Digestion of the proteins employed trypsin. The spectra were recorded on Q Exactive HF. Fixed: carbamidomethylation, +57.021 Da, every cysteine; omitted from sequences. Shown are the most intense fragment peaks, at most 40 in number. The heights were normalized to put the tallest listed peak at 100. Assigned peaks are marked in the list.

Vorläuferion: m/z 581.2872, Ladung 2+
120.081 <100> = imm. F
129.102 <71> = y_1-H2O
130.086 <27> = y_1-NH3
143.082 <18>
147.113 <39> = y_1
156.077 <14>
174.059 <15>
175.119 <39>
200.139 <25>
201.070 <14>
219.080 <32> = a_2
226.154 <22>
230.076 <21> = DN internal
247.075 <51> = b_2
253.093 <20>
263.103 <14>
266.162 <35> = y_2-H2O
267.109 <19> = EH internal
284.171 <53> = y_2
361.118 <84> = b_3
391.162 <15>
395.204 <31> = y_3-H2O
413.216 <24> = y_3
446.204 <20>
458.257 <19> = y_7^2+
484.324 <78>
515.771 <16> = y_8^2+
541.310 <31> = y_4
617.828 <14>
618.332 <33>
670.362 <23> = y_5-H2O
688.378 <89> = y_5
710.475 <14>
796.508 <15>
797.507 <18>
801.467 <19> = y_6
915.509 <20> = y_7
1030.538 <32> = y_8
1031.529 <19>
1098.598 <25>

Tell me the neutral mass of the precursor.
1160.560 Da, where the mass equals 2 times (m/z − 1.00728).

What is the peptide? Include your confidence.
MDNIFKEHK
Confidence: confident, 99%

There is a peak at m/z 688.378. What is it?
That's y_5 at m/z 688.378, in other words the last 5 residues (FKEHK), charge 1+.

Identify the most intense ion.
The ion imm. F gives the peak at m/z 120.081; it corresponds to the immonium ion of phenylalanine.